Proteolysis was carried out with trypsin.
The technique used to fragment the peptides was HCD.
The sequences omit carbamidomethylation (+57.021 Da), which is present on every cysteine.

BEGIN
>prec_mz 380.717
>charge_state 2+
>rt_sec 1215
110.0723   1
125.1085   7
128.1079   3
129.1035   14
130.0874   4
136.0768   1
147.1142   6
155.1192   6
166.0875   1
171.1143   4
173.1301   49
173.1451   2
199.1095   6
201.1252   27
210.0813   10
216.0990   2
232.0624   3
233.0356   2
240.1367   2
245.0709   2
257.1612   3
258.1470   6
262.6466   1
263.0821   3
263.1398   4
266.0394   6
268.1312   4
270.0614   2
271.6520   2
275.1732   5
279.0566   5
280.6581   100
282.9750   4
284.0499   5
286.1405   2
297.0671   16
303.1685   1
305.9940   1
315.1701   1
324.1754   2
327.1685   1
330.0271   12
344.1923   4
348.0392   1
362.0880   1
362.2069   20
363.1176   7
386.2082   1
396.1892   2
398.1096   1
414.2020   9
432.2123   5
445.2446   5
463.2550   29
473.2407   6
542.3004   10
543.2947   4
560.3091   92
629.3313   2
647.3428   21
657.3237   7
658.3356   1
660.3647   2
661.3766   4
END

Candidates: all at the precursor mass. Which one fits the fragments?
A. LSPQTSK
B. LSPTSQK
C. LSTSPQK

B = LSPTSQK.

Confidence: 99%
Matched peaks:
ion	m/z
y1	147.1142
y2	275.1732
y3	362.2069
y4	463.2550
y5	560.3091
y5^2	280.6581
y6	647.3428
y6^2	324.1754
b2	201.1252
y1-H2O	129.1035
y1-NH3	130.0874
y2-H2O	257.1612
y2-NH3	258.1470
y3-H2O	344.1923
y4-H2O	445.2446
y5-H2O	542.3004
y5-H2O^2	271.6520
y6-H2O	629.3313
y6-H2O^2	315.1701
a2	173.1301
internal PT-CO	171.1143
internal PT	199.1095
internal SQ	216.0990
internal SPT-H2O	268.1312
internal SPT	286.1405
internal PTSQ	414.2020